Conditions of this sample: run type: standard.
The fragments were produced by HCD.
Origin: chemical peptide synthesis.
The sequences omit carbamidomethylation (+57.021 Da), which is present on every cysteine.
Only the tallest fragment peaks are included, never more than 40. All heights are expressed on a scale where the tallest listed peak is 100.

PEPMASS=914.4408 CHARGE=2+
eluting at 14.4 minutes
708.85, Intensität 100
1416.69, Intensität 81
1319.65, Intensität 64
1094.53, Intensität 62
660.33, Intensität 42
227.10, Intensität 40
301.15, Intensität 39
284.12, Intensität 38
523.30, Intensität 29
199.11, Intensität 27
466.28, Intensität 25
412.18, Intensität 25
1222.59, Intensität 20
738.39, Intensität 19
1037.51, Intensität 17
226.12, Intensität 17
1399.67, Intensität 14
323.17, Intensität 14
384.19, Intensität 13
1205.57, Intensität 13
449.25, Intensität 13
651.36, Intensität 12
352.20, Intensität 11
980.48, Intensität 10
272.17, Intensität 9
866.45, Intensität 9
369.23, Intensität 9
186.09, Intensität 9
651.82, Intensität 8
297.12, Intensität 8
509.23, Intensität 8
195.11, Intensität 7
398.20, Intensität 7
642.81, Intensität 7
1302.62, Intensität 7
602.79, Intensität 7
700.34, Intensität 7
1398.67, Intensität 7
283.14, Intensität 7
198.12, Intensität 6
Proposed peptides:
1) PEGQPPQGGNQSQGPPPR, very high
Chemical formula: C76H118N26O27
Theoretical neutral mass: 1826.8660 Da
Backbone bonds with an ion: 15 of 17
Precursor neutral mass: 1826.867 Da
Order not shown by the fragments: P1-E2, P17-R18
Fragment assignments: internal GQ = 186.09; internal PP = 195.11; internal QP-CO = 198.12; a2 = 199.11; internal QP = 226.12; b2 = 227.10; y2 = 272.17; internal GQP = 283.14; b3 = 284.12; internal QPP = 323.17; y3-NH3 = 352.20; y3 = 369.23; a4 = 384.19; b4 = 412.18; y4-NH3 = 449.25; y4 = 466.28; b5 = 509.23; y5 = 523.30; y12-H2O^2 = 602.79; y6 = 651.36; y13-NH3^2 = 651.82; y13^2 = 660.33; y14-NH3^2 = 700.34; y14^2 = 708.85; y7 = 738.39; y8 = 866.45; y9 = 980.48; y10 = 1037.51; y11 = 1094.53; y12-NH3 = 1205.57; y12 = 1222.59; y13-NH3 = 1302.62; y13 = 1319.65; y14-NH3 = 1399.67; y14 = 1416.69